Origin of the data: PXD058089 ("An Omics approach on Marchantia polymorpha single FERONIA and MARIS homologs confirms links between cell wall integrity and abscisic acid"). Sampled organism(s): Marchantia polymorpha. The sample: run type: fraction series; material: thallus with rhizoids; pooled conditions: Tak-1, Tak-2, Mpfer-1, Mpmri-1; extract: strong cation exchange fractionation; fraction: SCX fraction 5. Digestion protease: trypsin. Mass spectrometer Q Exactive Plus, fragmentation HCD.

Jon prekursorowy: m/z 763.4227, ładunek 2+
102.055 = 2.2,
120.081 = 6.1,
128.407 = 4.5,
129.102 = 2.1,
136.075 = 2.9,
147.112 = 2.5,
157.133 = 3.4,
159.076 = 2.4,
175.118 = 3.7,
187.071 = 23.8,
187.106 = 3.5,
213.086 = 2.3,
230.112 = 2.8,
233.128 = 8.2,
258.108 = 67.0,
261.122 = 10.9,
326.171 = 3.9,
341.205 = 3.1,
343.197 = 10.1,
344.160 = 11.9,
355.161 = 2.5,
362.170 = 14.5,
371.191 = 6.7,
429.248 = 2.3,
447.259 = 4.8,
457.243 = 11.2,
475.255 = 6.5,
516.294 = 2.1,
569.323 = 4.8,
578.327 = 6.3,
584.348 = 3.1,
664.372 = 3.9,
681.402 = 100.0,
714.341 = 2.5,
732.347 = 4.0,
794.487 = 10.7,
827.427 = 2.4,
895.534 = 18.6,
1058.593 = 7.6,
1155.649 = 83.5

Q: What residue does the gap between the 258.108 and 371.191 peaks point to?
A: They sit 113.083 apart, and that matches leucine or isoleucine (L/I) (residue mass 113.084).

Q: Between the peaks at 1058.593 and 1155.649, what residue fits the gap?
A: The match is proline (P): gap 97.056, residue mass 97.053.

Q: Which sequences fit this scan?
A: GEALPYTIPPVNVR
How sure: 99%
Not ruled out: none

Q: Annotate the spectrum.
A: 681.402 y(6) | 1155.649 y(10) | 258.108 b(3) | 187.071 b(2) | 895.534 y(8) | 362.170 internal PYT | 344.160 internal PYT-H2O | 261.122 internal PY | 794.487 y(7) | 343.197 a(4) | 233.128 internal PY-CO | 1058.593 y(9) | 371.191 b(4) | 475.255 internal LPYT | 578.327 y(10)(2+) | 569.323 y(10)-H2O(2+) | 732.347 b(7) | 664.372 y(6)-NH3 | 175.118 y(1) | 584.348 y(5) | 136.075 Imm-Y | 230.112 a(3) | 714.341 b(7)-H2O | 159.076 a(2) | 827.427 b(8)-H2O | 102.055 Imm-E